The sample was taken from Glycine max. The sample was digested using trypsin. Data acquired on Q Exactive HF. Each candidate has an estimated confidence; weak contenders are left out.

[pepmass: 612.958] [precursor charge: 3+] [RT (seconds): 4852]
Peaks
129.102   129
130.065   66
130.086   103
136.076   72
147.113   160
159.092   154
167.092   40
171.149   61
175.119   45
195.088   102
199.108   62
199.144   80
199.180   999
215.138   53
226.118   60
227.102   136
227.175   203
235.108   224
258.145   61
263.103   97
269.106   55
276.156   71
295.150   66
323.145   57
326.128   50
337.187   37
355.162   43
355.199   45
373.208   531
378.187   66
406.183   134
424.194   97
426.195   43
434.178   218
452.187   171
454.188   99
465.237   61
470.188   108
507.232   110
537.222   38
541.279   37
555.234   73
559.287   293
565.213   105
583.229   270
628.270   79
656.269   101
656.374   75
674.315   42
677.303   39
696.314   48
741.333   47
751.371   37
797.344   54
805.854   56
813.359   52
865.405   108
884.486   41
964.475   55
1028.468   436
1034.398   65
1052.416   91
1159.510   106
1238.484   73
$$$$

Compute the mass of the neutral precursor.
It is 1835.852 Da, since (m/z − 1.00728) × 3 gives that value.

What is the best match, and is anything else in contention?
LIEGAGHMPQEDWPEK
ID confidence: firm, 99%
Close rivals: n/a

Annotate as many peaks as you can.
y1-H2O at 129.10; y1-NH3 at 130.09; y1 at 147.11; imm. W at 159.09; int(GH-CO) at 167.09; int(GH) at 195.09; int(PE-CO) at 199.11; a2 at 199.18; int(PQ) at 226.12; int(PE) at 227.10; b2 at 227.18; y2-H2O at 258.15; int(HM) at 269.11; y2 at 276.16; int(GAGH) at 323.15; int(GHM) at 326.13; int(PQE) at 355.16; y3-H2O at 355.20; y3 at 373.21; int(PQED) at 470.19; y4-H2O at 541.28; y4 at 559.29; int(PQEDW) at 656.27; y5 at 674.32; y11 2+ at 677.30; y13 2+ at 741.33; y14-NH3 2+ at 797.34; y14 2+ at 805.85; y8 at 1028.47; y9 at 1159.51

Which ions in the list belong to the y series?
y1, y2, y3, y4, y5, y8, y9, y11, y13 and y14.

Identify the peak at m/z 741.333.
m/z 741.333, ion y13 2+, the last 13 residues (GAGHMPQEDWPEK), charge 2+.